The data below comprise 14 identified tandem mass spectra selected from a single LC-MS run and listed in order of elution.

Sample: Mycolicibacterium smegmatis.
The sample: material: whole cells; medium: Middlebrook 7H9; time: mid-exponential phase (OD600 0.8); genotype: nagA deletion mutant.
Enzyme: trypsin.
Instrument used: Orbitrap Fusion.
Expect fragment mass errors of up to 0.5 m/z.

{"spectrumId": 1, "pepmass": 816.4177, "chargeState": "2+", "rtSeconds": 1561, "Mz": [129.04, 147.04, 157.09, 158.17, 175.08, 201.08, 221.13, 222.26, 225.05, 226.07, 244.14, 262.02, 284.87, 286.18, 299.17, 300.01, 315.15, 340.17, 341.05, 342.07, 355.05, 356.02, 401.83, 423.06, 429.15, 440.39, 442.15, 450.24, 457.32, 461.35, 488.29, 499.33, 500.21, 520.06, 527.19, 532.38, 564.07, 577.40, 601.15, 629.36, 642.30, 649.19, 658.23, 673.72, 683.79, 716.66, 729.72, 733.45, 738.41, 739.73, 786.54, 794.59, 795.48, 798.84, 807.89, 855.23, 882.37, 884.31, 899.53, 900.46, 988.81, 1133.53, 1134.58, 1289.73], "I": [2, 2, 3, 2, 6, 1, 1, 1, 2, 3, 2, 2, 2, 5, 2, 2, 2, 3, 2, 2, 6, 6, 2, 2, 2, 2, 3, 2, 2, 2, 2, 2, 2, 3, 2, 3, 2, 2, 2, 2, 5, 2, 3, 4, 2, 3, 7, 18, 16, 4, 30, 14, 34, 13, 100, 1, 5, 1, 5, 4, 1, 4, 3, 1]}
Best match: REGRPSTDAILTC[+57.0215]R (99%)
PTMs: carbamidomethylation on C13 | Error: -0.1 ppm | Residues whose order the peaks leave open: G3-R4, P5-D8, A9-C13
Marked peaks: y1 (175.08); y6 (733.45); y10 (1133.53); y13++ (738.41); b2 (286.18); b8 (899.53); y1-H2O (157.09); y4-NH3 (532.38); b8-NH3 (882.37); b8 M+1 (900.46); y10 M+1 (1134.58)

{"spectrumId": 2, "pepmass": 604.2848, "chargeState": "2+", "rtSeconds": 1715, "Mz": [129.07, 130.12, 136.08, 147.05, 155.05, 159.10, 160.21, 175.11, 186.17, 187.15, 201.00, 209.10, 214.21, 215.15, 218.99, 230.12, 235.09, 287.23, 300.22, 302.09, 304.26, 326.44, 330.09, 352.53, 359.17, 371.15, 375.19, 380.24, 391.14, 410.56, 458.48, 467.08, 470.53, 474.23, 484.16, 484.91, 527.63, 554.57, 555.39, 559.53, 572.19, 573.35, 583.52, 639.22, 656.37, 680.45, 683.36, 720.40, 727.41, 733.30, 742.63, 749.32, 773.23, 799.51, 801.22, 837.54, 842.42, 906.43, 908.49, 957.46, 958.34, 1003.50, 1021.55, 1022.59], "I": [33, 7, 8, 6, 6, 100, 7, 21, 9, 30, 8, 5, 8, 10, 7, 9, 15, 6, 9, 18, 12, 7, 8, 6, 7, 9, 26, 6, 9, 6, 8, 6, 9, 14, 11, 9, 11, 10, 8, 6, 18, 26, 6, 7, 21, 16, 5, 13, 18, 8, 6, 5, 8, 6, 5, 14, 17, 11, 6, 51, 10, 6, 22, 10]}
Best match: SVDDAM[+15.9949]VVAER (99%)
PTMs: oxidation on M6 | Error: -0.0 ppm | Residues whose order the peaks leave open: S1-V2, D4-A5
Marked peaks: y1 (175.11); y2 (304.26); y3 (375.19); y4 (474.23); y5 (573.35); y6 (720.40); y8 (906.43); y9 (1021.55); b2 (187.15); b3 (302.09); y9-H2O (1003.50); a2 (159.10); y9 M+1 (1022.59)

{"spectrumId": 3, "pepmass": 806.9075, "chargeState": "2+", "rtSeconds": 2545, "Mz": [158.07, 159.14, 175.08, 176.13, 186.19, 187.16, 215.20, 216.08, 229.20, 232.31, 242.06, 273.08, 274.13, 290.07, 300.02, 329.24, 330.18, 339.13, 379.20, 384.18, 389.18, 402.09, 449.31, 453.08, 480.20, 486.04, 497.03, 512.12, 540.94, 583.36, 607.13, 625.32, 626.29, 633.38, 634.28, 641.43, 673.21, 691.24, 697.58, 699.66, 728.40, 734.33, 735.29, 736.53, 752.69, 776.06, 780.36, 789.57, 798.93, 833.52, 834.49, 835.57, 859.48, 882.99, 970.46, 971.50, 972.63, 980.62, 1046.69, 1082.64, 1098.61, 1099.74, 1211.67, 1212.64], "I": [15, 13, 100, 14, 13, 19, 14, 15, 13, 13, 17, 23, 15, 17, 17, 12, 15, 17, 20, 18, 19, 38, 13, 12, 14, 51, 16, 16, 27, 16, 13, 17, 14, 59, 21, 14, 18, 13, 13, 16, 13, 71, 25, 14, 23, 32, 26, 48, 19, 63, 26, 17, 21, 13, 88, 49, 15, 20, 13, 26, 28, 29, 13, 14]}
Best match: TNGELQHVTPFVDR (99%)
PTMs: none | Error: -0.0 ppm | Residues whose order the peaks leave open: T1-N2, P10-F11
Marked peaks: y1 (175.08); y2 (290.07); y3 (389.18); y5 (633.38); y6 (734.33); y7 (833.52); y8 (970.46); y8++ (486.04); y9 (1098.61); y10 (1211.67); b2 (216.08); b3 (273.08); b4 (402.09); b7 (780.36); y1-NH3 (158.07); b4-H2O (384.18); b6-H2O (625.32); y5 M+1 (634.28); y6 M+1 (735.29); y7 M+1 (834.49); y8 M+1 (971.50)

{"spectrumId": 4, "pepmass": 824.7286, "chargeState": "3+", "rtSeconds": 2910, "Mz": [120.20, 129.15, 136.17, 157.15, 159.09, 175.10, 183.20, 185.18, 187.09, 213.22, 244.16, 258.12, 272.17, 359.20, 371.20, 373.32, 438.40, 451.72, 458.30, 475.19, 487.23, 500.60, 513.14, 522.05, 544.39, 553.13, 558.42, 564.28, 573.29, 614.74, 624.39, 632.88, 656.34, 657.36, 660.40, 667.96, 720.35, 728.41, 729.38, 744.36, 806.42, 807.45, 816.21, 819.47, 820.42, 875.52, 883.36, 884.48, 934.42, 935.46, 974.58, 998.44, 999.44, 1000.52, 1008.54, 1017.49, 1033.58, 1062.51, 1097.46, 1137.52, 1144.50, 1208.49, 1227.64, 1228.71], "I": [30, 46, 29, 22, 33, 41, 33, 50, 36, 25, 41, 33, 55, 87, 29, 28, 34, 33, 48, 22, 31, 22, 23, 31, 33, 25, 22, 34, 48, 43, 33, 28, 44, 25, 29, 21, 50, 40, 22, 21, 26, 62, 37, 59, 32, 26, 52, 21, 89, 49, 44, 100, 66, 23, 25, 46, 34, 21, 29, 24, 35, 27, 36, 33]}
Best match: KKGGEVEFVSADQVDYM[+15.9949]DVSPR (99%)
PTMs: oxidation on M17 | Error: +0.0 ppm | Residues whose order the peaks leave open: E5-E7, S10-D12
Marked peaks: y1 (175.10); y2 (272.17); y3 (359.20); y4 (458.30); y5 (573.29); y6 (720.35); y7 (883.36); y8 (998.44); y9 (1097.46); b2++ (129.15); b4 (371.20); b7 (728.41); b8 (875.52); b8++ (438.40); b9 (974.58); b12++ (624.39); y1-H2O (157.15); y10-NH3 (1208.49); immonium F (120.20); immonium Y (136.17); b7 M+1 (729.38); y7 M+1 (884.48); y8 M+1 (999.44)

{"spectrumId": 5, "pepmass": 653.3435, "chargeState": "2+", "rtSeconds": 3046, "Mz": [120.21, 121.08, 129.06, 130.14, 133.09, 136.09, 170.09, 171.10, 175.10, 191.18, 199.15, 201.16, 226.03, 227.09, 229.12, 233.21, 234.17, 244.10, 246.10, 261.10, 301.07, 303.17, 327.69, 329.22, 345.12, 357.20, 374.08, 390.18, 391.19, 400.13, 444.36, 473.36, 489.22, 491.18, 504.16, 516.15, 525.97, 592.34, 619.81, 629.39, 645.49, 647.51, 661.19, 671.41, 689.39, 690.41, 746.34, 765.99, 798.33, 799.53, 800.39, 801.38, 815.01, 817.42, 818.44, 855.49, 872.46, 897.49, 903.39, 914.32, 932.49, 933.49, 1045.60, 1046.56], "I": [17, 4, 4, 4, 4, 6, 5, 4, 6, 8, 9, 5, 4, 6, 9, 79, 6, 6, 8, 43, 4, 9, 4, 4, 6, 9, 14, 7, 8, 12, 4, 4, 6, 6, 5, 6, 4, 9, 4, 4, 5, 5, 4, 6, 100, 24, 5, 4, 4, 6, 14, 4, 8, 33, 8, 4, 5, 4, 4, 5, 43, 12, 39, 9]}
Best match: FLLDQPTTSAGR (99%)
PTMs: none | Error: -0.0 ppm | Residues whose order the peaks leave open: F1-L2, A10-G11
Marked peaks: y1 (175.10); y3 (303.17); y4 (390.18); y5 (491.18); y6 (592.34); y7 (689.39); y8 (817.42); y9 (932.49); y10 (1045.60); b2 (261.10); b3 (374.08); b4 (489.22); y7-H2O (671.41); y8-H2O (799.53); y8-NH3 (800.39); y8-H2O++ (400.13); b3-NH3 (357.20); b7-NH3 (798.33); a2 (233.21); y7 M+1 (690.41); y8-NH3 M+1 (801.38); y8 M+1 (818.44); y9 M+1 (933.49); y10 M+1 (1046.56)

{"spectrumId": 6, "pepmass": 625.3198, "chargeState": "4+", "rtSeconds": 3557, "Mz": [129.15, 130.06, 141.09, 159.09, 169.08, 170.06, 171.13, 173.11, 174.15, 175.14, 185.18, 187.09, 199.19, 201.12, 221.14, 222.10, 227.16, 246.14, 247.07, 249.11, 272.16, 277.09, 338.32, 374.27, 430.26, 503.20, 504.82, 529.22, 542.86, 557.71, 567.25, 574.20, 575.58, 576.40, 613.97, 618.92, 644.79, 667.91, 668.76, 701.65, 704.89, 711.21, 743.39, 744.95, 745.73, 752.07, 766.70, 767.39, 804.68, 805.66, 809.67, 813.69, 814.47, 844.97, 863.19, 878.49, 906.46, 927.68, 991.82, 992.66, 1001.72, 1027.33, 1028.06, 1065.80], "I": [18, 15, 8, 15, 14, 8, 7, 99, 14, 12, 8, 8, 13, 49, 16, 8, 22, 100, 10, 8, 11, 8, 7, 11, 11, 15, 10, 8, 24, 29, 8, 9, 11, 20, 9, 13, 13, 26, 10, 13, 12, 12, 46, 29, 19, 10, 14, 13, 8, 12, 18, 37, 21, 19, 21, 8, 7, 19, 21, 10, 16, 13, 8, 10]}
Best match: TVAPEFEVHSLHGYFLRPGDAR (99%)
PTMs: none | Error: -0.1 ppm | Residues whose order the peaks leave open: T1-V2, H12-D20, A21-R22
Marked peaks: y2 (246.14); y11++ (644.79); y12++ (701.65); y13++ (744.95); y14++ (813.69); y14+++ (542.86); y15++ (863.19); y16++ (927.68); y16+++ (618.92); y17+++ (667.91); y18++ (1065.80); y19+++ (743.39); b2 (201.12); b3 (272.16); b4++ (185.18); a2 (173.11)

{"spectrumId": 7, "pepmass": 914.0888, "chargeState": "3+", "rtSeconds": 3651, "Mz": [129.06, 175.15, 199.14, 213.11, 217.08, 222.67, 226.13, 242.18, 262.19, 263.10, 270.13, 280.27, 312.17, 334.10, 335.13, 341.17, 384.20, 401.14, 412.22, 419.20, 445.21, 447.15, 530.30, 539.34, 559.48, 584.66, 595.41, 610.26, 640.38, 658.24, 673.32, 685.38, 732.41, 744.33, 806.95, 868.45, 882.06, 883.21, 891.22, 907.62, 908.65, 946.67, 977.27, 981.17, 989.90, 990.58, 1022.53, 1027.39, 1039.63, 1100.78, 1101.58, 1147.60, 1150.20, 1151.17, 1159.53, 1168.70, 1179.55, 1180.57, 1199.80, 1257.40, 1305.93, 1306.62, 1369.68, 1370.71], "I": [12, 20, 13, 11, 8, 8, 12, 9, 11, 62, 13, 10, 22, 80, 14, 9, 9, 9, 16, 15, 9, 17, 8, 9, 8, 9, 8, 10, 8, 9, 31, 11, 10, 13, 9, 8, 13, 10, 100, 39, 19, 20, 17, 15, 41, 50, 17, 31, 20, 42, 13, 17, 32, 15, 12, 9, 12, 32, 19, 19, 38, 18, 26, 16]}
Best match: M[+15.9949]DAITDVPTPANEPIHDYAPGSQER (99%)
PTMs: oxidation on M1 | Error: -0.0 ppm | Residues whose order the peaks leave open: M1-D2, T5-D6, P8-T9, P10-A11, N12-E13, P14-I15, Y18-A19, P20-E24
Marked peaks: y1 (175.15); y6 (673.32); y8 (907.62); y9 (1022.53); y10 (1159.53); y12 (1369.68); y12++ (685.38); y14++ (806.95); y16++ (891.22); y18++ (989.90); y19++ (1039.63); y21++ (1147.60); b2 (263.10); b3 (334.10); b4 (447.15); y16-H2O++ (882.06); y18-H2O++ (981.17); b5-H2O (530.30); a4 (419.20); y7 or b7-H2O (744.33); y8 M+1 (908.65); y12 M+1 (1370.71)

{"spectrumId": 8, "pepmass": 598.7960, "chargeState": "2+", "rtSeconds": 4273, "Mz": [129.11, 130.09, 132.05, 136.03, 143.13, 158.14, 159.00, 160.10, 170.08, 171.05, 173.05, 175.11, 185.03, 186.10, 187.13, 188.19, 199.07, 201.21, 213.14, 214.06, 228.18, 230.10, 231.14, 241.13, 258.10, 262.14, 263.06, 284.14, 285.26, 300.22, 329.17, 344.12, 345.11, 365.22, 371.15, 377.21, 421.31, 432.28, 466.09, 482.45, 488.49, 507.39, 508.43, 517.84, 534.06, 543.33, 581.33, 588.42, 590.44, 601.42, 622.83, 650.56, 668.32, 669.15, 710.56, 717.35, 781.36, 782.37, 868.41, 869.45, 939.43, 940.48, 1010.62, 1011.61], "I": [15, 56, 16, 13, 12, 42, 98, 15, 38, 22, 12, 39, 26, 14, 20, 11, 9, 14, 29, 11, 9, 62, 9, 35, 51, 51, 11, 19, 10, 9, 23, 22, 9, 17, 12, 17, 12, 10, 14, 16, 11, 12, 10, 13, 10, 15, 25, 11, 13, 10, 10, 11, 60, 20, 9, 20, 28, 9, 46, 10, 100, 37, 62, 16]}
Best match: WAASISGYWR (99%)
PTMs: none | Error: +0.0 ppm | Residues whose order the peaks leave open: G7-W9
Marked peaks: y1 (175.11); y4 (581.33); y5 (668.32); y6 (781.36); y7 (868.41); y8 (939.43); y9 (1010.62); b2 (258.10); b3 (329.17); y2-NH3 (344.12); a2 (230.10); immonium Y (136.03); y5 M+1 (669.15); y6 M+1 (782.37); y7 M+1 (869.45); y8 M+1 (940.48); y9 M+1 (1011.61)

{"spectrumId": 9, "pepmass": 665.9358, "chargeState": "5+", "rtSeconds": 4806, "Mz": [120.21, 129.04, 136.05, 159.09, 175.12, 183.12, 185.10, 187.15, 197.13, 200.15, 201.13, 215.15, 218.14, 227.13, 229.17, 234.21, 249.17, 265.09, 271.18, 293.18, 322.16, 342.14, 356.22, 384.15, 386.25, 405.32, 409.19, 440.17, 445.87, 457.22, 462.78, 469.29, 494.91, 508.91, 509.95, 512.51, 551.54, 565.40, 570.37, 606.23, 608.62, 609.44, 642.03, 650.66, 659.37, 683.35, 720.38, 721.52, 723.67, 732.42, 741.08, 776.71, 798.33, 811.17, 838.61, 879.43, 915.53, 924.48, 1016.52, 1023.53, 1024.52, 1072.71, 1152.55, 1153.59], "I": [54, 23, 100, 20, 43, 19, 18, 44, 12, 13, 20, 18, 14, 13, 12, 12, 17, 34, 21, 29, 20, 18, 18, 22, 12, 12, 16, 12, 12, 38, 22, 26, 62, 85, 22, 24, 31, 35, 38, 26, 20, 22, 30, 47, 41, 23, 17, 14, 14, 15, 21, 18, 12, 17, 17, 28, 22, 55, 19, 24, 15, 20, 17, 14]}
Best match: AQRPGVGVGGHISTYASSATLYEVGFNHFFR (99%)
PTMs: none | Error: -0.1 ppm | Residues whose order the peaks leave open: A1-Q2, G5-V6, G7-H11, S13-T14, S17-Y22, G25-F26
Marked peaks: y1 (175.12); y2 (322.16); y3 (469.29); y4 (606.23); y5 (720.38); y7 (924.48); y7++ (462.78); y8 (1023.53); y9 (1152.55); b2 (200.15); b3 (356.22); b4++ (227.13); b6 (609.44); b11 (1016.52); b11++ (508.91); b12++ (565.40); b14++ (659.37); b15++ (741.08); b16++ (776.71); b2-NH3 (183.12); immonium F (120.21); immonium Y (136.05); y8 M+1 (1024.52); y9 M+1 (1153.59)

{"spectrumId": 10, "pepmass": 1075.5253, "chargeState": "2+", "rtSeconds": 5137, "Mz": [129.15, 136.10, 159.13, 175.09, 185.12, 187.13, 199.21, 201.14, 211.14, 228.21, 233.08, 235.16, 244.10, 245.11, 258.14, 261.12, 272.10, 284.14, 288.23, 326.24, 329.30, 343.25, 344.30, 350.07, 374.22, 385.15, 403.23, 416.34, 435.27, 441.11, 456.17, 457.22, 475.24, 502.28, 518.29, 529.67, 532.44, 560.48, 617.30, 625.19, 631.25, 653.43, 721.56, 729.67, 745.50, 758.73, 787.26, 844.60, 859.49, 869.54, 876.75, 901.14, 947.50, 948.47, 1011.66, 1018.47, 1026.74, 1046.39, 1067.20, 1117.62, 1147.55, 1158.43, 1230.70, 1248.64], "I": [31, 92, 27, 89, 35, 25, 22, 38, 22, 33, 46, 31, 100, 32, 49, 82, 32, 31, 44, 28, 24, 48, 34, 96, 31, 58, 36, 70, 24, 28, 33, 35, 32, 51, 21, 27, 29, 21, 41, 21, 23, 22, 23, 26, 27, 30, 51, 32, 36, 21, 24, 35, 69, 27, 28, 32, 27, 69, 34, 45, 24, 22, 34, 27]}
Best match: YADIDGGPLTEC[+57.0215]LKDVVER (99%)
PTMs: carbamidomethylation on C12 | Error: -0.0 ppm | Residues whose order the peaks leave open: Y1-A2, D5-L9, C12-L13, V17-E18
Marked peaks: y1 (175.09); y3 (403.23); y4 (502.28); y5 (617.30); y6 (745.50); y8 (1018.47); y9 (1147.55); y10 (1248.64); y15++ (844.60); y16++ (901.14); b2 (235.16); b3 (350.07); a4 (435.27)

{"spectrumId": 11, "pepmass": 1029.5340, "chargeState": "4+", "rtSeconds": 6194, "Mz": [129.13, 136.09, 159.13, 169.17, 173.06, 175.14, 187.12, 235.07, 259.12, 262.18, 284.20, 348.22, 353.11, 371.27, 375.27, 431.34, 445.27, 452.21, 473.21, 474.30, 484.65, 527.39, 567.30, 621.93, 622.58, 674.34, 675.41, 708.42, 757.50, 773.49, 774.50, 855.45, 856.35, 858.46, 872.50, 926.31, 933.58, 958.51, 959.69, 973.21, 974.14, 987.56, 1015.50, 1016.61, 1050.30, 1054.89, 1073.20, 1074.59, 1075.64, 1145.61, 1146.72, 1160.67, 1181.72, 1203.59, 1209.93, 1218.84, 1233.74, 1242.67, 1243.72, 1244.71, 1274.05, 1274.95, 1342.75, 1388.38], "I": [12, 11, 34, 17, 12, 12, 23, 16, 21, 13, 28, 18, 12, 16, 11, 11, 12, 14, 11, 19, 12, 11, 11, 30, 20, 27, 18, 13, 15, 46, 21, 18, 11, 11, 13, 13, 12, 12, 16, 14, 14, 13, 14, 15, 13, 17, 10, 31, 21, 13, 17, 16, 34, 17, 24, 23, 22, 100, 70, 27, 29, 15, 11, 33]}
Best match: YALVAGDRDIEAGTVGLKDLSTGDQIDVPADSVVAEVLSR (90%)
PTMs: none | Error: -0.0 ppm | Residues whose order the peaks leave open: Y1-A2, V4-E11, A12-D19, L20-S21, T22-D24, Q25-V28, A30-D31, A35-E36
Marked peaks: y1 (175.14); y2 (262.18); y3 (375.27); y4 (474.30); y6 (674.34); y7 (773.49); y8 (872.50); y9 (959.69); y11 (1145.61); y12 (1242.67); y12++ (621.93); b2 (235.07); b3 (348.22); b11 (1203.59); b19++ (973.21); b21++ (1073.20); b24++ (1209.93); y10 or b10 (1074.59); immonium Y (136.09); y7 M+1 (774.50); y12 M+1 (1243.72)

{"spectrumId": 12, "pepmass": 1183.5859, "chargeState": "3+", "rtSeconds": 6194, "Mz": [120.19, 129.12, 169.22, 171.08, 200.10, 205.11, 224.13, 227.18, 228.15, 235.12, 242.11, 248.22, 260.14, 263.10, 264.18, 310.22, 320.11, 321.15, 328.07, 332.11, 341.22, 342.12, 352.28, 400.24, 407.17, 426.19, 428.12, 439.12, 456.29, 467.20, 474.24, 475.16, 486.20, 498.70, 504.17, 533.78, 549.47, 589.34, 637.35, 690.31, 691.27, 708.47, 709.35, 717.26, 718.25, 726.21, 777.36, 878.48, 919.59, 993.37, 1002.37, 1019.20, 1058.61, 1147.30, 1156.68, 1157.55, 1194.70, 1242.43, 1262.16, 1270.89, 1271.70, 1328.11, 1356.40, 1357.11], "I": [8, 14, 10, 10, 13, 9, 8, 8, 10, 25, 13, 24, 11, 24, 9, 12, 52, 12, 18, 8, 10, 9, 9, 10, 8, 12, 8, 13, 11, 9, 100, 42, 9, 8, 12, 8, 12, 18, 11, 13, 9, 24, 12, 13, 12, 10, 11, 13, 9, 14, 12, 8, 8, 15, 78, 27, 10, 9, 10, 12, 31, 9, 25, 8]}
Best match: DFGFSTAIGIGGDPVIGTTHIDAIEAFEKDPETK (90%)
PTMs: none | Error: +0.0 ppm | Residues whose order the peaks leave open: D1-F2, S5-A7, I8-I10, G12-A26, F27-E28, P31-E32, T33-K34
Marked peaks: y2 (248.22); y4 (474.24); y5 (589.34); y6 (717.26); y8 (993.37); y23++ (1242.43); y24++ (1270.89); b2 (263.10); b3 (320.11); b4 (467.20); b7 (726.21); b11++ (533.78); y1-H2O (129.12); y4-H2O (456.29); b9-H2O (878.48); a2 (235.12); immonium F (120.19); y4 M+1 (475.16)

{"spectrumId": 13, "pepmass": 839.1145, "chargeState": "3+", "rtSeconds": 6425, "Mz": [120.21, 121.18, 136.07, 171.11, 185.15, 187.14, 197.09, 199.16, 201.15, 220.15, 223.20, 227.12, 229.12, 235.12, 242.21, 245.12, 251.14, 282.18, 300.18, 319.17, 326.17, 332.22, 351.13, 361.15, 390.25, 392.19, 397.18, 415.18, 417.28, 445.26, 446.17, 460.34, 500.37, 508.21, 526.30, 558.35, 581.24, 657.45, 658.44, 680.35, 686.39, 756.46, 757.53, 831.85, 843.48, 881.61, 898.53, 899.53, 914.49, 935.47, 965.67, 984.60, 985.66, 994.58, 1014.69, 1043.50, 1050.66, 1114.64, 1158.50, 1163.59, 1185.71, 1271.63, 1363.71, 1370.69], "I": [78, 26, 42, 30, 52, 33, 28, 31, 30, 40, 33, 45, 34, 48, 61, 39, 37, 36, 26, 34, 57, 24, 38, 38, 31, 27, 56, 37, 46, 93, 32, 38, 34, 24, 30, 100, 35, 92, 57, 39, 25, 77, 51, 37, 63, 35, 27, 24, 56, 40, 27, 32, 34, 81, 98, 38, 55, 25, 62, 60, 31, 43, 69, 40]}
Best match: EGLDLPEVSLVSILDADKEGFLR (99%)
PTMs: none | Error: -0.0 ppm | Residues whose order the peaks leave open: E1-G2, P6-E7, S9-V11, S12-I13, A16-F21, L22-R23
Marked peaks: y8 (935.47); y9 (1050.66); y10 (1163.59); y12 (1363.71); y15++ (831.85); y16++ (881.61); y18++ (994.58); b2 (187.14); b3 (300.18); b4 (415.18); b21++ (1114.64); y3-H2O (417.28); immonium F (120.21)

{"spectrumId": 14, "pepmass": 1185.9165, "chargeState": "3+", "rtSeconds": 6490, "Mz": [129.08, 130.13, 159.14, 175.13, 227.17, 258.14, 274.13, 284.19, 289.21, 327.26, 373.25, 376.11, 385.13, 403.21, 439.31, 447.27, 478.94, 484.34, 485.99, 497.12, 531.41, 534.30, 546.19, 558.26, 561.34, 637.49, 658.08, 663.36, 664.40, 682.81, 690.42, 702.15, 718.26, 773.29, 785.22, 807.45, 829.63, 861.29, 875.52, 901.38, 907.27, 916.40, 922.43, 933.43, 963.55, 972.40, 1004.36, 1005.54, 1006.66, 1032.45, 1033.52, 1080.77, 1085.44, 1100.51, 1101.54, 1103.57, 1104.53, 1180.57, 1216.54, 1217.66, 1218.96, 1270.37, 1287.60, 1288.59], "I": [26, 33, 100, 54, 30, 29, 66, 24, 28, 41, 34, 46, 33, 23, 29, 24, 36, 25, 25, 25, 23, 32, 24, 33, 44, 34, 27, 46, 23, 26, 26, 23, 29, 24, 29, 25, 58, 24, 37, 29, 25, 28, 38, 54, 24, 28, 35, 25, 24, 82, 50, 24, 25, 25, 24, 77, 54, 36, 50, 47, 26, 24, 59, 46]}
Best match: LLTDDPGRDPVYAEDWVNLVALAVNEENASGGR (99%)
PTMs: none | Error: -0.0 ppm | Residues whose order the peaks leave open: T3-D5, P6-D15, N18-V20, N25-E26
Marked peaks: y1 (175.13); y3 (289.21); y4 (376.11); y5 (447.27); y6 (561.34); y7 (690.42); y9 (933.43); y10 (1032.45); y11 (1103.57); y12 (1216.54); y13 (1287.60); y16++ (807.45); b2 (227.17); b5 (558.26); b15++ (829.63); b16++ (922.43); b17++ (972.40); y9-NH3 (916.40); y11-H2O or b19++ (1085.44); immonium W (159.14); y10 M+1 (1033.52); y11 M+1 (1104.53); y12 M+1 (1217.66); y13 M+1 (1288.59)